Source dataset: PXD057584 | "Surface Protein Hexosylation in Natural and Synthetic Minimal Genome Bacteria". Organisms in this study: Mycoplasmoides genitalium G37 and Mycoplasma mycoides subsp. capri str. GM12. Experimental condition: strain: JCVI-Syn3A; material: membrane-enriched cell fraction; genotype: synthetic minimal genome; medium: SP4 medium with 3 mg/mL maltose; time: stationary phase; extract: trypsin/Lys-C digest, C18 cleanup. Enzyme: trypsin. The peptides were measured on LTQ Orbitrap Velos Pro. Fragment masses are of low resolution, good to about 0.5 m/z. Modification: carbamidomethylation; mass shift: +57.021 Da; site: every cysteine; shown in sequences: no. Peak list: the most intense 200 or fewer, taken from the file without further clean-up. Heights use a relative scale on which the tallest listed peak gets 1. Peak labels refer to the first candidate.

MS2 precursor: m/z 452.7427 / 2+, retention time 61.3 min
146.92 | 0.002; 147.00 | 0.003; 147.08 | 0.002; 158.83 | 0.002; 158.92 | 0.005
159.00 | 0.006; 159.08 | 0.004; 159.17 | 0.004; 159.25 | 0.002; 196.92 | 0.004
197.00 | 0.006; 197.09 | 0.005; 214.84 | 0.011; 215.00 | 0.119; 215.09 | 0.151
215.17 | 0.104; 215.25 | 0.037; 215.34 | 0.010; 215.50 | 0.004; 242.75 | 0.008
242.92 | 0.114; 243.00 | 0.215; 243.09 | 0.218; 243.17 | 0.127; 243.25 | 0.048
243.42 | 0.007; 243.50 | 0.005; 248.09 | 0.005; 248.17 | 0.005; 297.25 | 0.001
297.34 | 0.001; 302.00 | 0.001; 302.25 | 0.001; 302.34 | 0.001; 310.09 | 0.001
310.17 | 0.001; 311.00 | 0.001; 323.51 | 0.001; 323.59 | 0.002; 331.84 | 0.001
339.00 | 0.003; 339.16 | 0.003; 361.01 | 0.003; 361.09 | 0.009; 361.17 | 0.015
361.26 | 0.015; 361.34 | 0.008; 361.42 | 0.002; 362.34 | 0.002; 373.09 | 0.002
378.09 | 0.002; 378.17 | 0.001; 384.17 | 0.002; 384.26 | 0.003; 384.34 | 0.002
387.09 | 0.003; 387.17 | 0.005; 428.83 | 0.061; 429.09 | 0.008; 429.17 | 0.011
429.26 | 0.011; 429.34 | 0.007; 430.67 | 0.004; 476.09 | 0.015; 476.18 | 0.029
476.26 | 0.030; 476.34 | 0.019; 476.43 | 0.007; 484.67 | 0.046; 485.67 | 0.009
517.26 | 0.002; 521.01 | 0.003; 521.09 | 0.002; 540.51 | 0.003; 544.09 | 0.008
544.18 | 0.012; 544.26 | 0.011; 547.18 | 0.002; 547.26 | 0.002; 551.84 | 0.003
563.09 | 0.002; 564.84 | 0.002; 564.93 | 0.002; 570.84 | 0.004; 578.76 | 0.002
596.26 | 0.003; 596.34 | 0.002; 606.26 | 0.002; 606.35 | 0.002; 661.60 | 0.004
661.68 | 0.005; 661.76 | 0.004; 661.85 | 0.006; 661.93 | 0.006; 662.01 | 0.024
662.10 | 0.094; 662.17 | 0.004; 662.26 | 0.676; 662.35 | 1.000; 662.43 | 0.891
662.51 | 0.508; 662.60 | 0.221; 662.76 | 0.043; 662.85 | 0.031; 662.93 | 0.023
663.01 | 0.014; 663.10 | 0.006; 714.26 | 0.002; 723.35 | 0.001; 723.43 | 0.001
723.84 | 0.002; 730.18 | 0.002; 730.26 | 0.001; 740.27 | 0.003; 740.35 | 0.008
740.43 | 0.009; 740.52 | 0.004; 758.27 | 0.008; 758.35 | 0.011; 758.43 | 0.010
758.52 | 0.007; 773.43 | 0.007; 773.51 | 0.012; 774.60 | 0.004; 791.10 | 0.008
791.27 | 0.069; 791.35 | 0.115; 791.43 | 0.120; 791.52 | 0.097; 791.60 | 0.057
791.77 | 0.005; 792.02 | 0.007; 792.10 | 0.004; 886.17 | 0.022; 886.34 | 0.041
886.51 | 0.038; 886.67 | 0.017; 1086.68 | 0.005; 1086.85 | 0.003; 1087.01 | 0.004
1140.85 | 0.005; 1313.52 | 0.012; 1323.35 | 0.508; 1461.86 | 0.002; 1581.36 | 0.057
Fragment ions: 476.26 = y4; 662.35 = y5 +W; 791.43 = y6 +E; 243.09 = b2 +IE; 215.09 = a2
Hits:
1. IEWDLTK (confidence 99%)
Modified residues: none; Calculated mass: 903.4702 Da; Error: +0.7 ppm; Bond coverage: 3 of 6; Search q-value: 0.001; Source protein: L-lactate dehydrogenase (ldh, P62054); Position in protein: 287-293; Neutral mass: 903.471 Da; Cleavage: one end was not made by the enzyme; Stretches of unproven order: D4-K7